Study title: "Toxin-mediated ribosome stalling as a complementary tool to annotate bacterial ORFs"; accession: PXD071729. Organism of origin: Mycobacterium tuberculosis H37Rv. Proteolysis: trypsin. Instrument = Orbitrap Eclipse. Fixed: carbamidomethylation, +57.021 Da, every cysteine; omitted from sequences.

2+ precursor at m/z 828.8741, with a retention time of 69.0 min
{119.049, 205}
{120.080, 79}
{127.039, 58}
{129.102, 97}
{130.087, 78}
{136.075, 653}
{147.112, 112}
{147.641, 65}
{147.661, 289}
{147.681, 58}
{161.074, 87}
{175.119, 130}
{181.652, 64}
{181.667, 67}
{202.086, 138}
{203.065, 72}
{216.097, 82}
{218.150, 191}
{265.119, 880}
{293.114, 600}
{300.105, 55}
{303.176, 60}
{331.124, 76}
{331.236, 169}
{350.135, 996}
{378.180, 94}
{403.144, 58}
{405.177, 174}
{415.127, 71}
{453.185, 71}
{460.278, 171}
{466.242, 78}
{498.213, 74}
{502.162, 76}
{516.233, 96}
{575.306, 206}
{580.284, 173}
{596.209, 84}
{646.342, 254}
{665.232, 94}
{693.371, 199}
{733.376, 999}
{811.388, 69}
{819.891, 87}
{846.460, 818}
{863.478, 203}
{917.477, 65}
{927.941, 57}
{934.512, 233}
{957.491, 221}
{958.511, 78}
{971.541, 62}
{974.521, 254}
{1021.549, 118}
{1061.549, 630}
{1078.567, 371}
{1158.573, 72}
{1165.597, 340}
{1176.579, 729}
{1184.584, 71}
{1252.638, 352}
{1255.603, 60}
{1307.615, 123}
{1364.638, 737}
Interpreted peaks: 129.102 [y1-H2O], 130.087 [y1-NH3], 136.075 [imm(Y)], 147.112 [y1], 203.065 [internal DS], 216.097 [internal SQ], 218.150 [y2], 265.119 [a2], 293.114 [b2], 331.124 [internal DSQ], 331.236 [y3], 350.135 [b3], 403.144 [internal SADE], 460.278 [y4], 575.306 [y5], 580.284 [y11-NH3 2+], 596.209 [b5], 646.342 [y6], 665.232 [b6-H2O], 733.376 [y7], 846.460 [y8], 957.491 [y9-NH3], 974.521 [y9], 1061.549 [y10], 1158.573 [y11-H2O], 1176.579 [y11], 1307.615 [y12], 1364.638 [y13]
Best hit: YEGMDSQLSADELAK
Reliability: 99%
Modified residues: none
Elemental formula: C69H109N17O28S
Calculated monoisotopic mass: 1655.7349 Da
Organism: Mycobacterium tuberculosis
Measured neutral mass: 1655.734 Da
Stretches of unproven order: Y1-E2